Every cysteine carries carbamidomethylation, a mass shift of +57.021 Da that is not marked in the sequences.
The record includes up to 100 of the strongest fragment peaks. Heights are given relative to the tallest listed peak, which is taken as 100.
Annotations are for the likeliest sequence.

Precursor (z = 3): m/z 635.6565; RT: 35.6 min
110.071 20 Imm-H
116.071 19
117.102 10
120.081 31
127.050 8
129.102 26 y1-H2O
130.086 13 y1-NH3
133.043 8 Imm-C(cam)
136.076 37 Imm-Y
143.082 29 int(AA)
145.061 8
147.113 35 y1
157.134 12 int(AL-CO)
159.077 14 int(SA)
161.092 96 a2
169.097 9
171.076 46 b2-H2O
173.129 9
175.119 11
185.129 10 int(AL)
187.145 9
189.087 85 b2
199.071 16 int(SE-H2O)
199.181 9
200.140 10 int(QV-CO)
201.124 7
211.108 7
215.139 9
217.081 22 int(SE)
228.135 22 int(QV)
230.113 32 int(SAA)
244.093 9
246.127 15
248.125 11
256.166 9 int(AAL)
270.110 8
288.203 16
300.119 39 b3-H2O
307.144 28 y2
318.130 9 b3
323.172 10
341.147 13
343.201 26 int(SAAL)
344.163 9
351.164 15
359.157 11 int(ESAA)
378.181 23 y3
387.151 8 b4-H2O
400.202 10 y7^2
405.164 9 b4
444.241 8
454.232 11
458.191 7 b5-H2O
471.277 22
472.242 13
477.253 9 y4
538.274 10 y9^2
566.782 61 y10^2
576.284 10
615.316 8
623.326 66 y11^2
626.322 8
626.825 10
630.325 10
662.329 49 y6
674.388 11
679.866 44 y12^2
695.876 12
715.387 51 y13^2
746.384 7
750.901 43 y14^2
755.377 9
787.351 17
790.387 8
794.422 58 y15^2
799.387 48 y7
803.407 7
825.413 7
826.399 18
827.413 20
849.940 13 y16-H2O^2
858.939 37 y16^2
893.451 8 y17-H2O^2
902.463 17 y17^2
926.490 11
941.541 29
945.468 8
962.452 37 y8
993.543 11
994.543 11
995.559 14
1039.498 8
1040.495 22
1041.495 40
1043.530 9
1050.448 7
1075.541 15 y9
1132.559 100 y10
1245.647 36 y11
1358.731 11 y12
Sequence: TSESAALIGLYHGQVACK
Match confidence: 99%
Close rivals: n/a
PTMs: only the fixed ones; Elemental formula: C82H133N23O27S; Calculated mass: 1903.9462 Da; Bond coverage: 16 of 17; Precursor neutral mass: 1903.948 Da; Order not fixed by the main ion series: G13-Q14

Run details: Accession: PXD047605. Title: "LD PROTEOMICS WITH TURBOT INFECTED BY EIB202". The sample was prepared from Scophthalmus maximus. The sample: material: liver lipid droplets; time: 48 hours post-injection; treatment: PBS injection (control). Protein digestion was performed with trypsin. The spectra come from Q Exactive HF, and fragmentation was by HCD.